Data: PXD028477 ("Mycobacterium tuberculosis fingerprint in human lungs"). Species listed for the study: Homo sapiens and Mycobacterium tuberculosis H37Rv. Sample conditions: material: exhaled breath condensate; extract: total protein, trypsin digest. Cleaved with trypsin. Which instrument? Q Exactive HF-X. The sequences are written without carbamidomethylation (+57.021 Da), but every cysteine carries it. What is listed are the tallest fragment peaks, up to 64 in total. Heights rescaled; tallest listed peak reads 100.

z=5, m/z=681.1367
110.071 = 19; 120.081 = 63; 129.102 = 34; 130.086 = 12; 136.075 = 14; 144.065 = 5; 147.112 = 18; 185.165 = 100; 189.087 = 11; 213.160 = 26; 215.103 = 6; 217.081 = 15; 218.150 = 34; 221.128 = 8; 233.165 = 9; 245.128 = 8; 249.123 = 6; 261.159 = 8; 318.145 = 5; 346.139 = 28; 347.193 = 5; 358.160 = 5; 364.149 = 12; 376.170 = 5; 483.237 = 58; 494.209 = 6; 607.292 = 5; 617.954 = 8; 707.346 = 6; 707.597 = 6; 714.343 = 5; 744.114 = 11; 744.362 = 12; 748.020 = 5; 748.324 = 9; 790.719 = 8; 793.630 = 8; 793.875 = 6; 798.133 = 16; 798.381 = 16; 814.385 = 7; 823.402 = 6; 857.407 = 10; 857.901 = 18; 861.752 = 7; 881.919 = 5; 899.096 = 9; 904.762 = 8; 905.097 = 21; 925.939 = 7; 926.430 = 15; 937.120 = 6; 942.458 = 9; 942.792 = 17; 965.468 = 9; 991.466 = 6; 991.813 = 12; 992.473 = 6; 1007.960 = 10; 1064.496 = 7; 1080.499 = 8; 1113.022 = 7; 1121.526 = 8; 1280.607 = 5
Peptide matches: {"LVDTFLEDVKNLYHSEAFSIN(+0.98)FRDAEEAK": 0.99}
Chemical formula: C153H229N37O51 | Precursor mass error: +0.2 ppm | Matched intensity: 77% | Cleavages seen: 18 of 28 | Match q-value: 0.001 | Source protein: Alpha-1-antiproteinase (SERPINA1, P34955) | Organism: Bos taurus | Order not fixed by the main ion series: L1-V2, D3-T4, E7-V9, E16-A17, S19-I20, F22-E26
Identified fragments:
  110.071 Imm-H
  120.081 Imm-F
  129.102 y1-H2O
  130.086 y1-NH3
  136.075 Imm-Y
  147.112 y1
  185.165 a2
  189.087 int DT-CO
  213.160 b2
  215.103 int VD
  217.081 int DT
  218.150 y2
  221.128 int TF-CO
  233.165 int FL-CO
  249.123 int TF
  261.159 int FL
  346.139 int DTF-H2O
  347.193 y3
  358.160 int LED
  364.149 int DTF
  483.237 y8++
  617.954 y16+++
  714.343 y12++
  748.020 y19+++
  790.719 y20+++
  814.385 y14++
  857.901 y15++
  905.097 y23+++
  926.430 y16++
  942.792 y24+++
  965.468 y8
  991.813 y25+++
  1007.960 y17++
  1064.496 y18++
  1080.499 y9
  1113.022 y19-NH3++
  1121.526 y19++
  1280.607 y11